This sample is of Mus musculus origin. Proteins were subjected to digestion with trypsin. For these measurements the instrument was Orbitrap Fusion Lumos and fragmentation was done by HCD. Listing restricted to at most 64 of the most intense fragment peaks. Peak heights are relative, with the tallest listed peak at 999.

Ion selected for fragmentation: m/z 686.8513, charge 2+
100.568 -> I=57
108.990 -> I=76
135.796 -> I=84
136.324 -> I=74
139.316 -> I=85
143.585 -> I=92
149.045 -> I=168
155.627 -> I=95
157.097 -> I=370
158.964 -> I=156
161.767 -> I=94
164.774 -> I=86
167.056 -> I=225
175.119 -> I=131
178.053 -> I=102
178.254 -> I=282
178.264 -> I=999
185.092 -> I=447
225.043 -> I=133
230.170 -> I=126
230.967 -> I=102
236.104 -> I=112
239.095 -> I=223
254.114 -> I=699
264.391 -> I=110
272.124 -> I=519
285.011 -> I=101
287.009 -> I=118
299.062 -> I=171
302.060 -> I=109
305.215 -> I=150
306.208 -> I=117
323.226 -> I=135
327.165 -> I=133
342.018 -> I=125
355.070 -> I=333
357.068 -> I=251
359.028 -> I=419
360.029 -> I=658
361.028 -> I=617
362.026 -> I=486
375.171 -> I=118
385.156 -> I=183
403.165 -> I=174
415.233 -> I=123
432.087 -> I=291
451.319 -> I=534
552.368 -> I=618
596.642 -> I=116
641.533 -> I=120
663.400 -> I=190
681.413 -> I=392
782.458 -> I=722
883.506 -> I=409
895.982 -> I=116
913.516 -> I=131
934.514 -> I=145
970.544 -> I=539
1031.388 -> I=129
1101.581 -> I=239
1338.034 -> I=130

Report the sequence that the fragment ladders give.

Precursor at m/z 686.8513 and 2+, hence neutral mass 1371.688 Da.

y-ion ladder, read starting at the C-terminus, from H2O plus a proton (19.018):
y1 451.319: +432.301 = K(+304.21)
y2 552.368: +101.049 = T
y3 681.413: +129.045 = E
y4 782.458: +101.045 = T
y5 883.506: +101.048 = T
y6 970.544: +87.038 = S
y7 1101.581: +131.037 = M
MH+ minus the last y ion: 271.11 = possibly D + R

With a proton (1.007) as the starting point, the b ladder from the N-terminus reads:
b2 185.092: +184.085 = possibly P + S
b3 272.124: +87.032 = S
b4 403.165: +131.041 = M

Sequence with mass gaps: [184.085 Da]SMSTTETK[+304.2071].

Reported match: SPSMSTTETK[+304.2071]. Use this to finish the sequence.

The gap of 184.085 is SP, calculated 184.085.
The whole peptide comes to 1371.688 Da, against 1371.688 measured.

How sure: 0.99
Identified fragments: 157.097 -> a2 | 185.092 -> b2 | 254.114 -> b3-18 | 272.124 -> b3 | 305.215 -> intact tag | 375.171 -> a4 | 385.156 -> b4-18 | 403.165 -> b4 | 451.319 -> y1 | 552.368 -> y2 | 663.400 -> y3-18 | 681.413 -> y3 | 782.458 -> y4 | 883.506 -> y5 | 970.544 -> y6 | 1101.581 -> y7